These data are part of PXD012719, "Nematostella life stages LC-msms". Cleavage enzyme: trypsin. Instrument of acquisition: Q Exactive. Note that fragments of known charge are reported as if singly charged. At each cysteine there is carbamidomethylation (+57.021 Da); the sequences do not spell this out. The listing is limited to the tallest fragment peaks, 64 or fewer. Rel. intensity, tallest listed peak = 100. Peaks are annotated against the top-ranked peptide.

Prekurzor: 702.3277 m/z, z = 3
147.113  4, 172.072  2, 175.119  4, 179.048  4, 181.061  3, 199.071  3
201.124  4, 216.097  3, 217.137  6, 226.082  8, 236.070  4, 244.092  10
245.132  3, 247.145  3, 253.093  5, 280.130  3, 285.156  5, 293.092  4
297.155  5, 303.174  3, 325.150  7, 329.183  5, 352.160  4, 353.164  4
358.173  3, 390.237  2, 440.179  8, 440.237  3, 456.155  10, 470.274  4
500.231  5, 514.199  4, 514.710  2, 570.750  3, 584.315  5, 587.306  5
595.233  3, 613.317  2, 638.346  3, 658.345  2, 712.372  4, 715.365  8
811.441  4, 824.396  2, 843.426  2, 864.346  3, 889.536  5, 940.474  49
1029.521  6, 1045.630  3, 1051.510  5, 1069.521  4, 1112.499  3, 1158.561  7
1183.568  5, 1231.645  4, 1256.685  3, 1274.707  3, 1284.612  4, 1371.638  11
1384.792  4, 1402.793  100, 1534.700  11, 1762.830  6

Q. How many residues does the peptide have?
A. 18 residues.

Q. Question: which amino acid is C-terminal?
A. R = arginine.

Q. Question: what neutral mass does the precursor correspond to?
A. The neutral mass is 2103.961 Da, from (m/z − 1.00728) × 3.

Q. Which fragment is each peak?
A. 175.119 -> y1, 303.174 -> y2, 440.237 -> y3, 587.306 -> y4, 658.345 -> y5, 715.365 -> y6, 843.426 -> y7, 940.474 -> y8, 1069.521 -> y9, 1183.568 -> y10, 1284.612 -> y11, 1371.638 -> y12, 1534.700 -> y13, 824.396 -> y14²⁺, 1762.830 -> y15, 244.092 -> b2, 1051.510 -> y9-H2O, 226.082 -> b2-H2O, 325.150 -> b3-H2O, 440.179 -> b4-H2O, 216.097 -> a2

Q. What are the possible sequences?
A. ENVDIYSTNEPQGAFHQR, 99%

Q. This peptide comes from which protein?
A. 26S proteasome regulatory subunit RPN3 (NEMVEDRAFT_v1g233482, A7SQQ7), residues 424 to 441.